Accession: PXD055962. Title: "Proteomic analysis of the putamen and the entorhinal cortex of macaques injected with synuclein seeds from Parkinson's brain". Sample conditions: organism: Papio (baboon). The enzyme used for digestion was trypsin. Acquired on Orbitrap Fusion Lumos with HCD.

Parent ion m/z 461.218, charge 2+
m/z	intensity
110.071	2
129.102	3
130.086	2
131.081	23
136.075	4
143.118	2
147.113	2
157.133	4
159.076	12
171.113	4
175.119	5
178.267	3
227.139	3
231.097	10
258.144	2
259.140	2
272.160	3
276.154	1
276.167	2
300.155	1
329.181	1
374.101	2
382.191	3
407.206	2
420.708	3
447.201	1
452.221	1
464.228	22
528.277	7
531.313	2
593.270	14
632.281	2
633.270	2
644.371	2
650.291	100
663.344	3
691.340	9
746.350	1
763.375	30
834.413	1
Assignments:
- y1, 147.113
- y2, 276.154
- b2, 171.113
- b3, 272.160
- b4, 329.181
- y1-H2O, 129.102
- y1-NH3, 130.086
- y2-H2O, 258.144
- a2, 143.118
- internal-GT-CO, 131.081
- internal-GT, 159.076
Interpretation: LGTGAN(deam)MEK
Confidence: 55%
Precursor neutral mass: 920.421 Da